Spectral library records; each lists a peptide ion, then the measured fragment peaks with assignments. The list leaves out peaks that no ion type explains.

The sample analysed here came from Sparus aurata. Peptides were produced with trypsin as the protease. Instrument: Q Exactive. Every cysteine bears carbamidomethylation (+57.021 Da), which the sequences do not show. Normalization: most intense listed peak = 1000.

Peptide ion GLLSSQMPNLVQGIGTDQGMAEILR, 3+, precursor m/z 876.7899
> (228.133 191) = int GIG
> (260.105 145) = int GMA
> (284.196 169) = b3
> (288.202 133) = y2
> (325.185 328) = int PNL
> (371.227 99) = b4
> (401.285 173) = y3
> (424.254 173) = int PNLV
> (530.328 150) = y4
> (552.312 134) = int PNLVQ
> (601.364 271) = y5
> (609.334 92) = int PNLVQG
> (717.357 178) = b7
> (732.404 144) = y6
> (735.869 98) = y14-H2O^2+
> (789.425 533) = y7
> (900.456 159) = y8-NH3
> (917.484 456) = y8
> (1032.510 311) = y9
> (1041.536 140) = b10
> (1133.557 193) = y10
> (1172.567 152) = y11-H2O
> (1190.578 1000) = y11
> (1325.679 95) = b13
> (1360.684 402) = y13
> (1471.724 176) = y14-NH3
> (1488.741 196) = y14
P(correct): 99%

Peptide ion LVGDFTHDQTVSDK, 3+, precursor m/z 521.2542
> (110.071 588) = H immonium
> (120.080 658) = F immonium
> (129.102 852) = y1-H2O
> (130.086 415) = y1-NH3
> (147.112 719) = y1
> (185.164 1000) = a2
> (213.158 306) = b2
> (262.138 174) = y2
> (349.170 236) = y3
> (465.218 119) = y8^2+
> (675.297 296) = y12^2+
> (675.798 307) = y12^2+ isotope
> (724.831 113) = y13^2+
> (792.370 166) = y7
> (929.417 121) = y8
P(correct): 99%